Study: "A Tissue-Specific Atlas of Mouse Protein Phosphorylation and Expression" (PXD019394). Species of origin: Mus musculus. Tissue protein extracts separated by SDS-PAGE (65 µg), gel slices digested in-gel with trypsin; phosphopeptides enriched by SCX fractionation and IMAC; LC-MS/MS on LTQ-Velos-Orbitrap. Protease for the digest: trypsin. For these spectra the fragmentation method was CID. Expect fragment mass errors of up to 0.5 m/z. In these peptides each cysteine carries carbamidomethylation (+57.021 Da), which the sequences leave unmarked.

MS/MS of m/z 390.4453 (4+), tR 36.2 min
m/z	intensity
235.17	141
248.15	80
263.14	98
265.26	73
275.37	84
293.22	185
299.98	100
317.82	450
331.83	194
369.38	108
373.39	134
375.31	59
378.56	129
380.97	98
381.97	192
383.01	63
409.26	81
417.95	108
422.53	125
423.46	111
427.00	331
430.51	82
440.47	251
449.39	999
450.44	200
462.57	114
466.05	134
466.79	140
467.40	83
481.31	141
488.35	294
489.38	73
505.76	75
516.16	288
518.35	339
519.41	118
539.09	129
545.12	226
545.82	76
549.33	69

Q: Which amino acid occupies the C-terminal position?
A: Arginine, i.e. R.

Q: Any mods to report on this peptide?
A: No.

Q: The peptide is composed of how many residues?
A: 12 residues long.

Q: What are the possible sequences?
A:
* YKPCLPLHTNCR 90%

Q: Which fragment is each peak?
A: 549.33 b4 | 449.39 y7^2+ or y3

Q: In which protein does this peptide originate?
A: Intermembrane lipid transfer protein VPS13C (Vps13c, Q8BX70), residues 360 to 371.

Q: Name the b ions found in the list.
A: b4.

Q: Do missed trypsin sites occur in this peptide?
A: No, none.